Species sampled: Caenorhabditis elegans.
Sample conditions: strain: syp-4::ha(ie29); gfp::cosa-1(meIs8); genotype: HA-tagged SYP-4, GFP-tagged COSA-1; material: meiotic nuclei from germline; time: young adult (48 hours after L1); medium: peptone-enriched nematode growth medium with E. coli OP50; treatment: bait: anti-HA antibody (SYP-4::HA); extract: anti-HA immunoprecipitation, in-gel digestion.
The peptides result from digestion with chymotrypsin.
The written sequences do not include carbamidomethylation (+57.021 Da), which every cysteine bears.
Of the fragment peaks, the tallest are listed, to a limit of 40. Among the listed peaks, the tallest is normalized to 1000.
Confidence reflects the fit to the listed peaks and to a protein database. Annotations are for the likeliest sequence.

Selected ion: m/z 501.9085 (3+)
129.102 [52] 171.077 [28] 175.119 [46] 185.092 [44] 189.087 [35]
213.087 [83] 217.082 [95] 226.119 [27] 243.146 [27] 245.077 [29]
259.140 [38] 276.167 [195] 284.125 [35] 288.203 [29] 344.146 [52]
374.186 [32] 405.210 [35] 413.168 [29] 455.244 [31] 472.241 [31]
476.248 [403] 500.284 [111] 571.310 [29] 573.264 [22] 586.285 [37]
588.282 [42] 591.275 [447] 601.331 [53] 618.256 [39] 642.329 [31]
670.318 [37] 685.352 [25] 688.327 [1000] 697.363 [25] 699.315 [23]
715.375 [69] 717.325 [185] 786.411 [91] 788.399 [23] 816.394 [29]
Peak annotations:
y1 175.119
y2 276.167
y3 405.210
y4 476.248
y5 591.275
y6 688.327
b3 374.186
b5 588.282
b6 717.325
b7 816.394
y2-NH3 259.140
y5-H2O 573.264
y6-H2O 670.318
b4-H2O 455.244
b6-H2O 699.315
a7 788.399
internal PD-CO 185.092
internal PD 213.087
internal DE-CO 217.082
internal NK 243.146
internal DE 245.077
internal PDA 284.125
internal VDE 344.146
internal PDAE 413.168
internal KVDE 472.241
Putative IDs:
* MNKVDEVPDAETR (0.99)
Mods: none | Formula: C61H102N18O24S | Calculated monoisotopic mass: 1502.7035 Da | Share of listed intensity explained: 82% | Backbone bonds with an ion: 9 of 12 | Precursor neutral mass: 1502.704 Da | Cleavage: one end was not made by the enzyme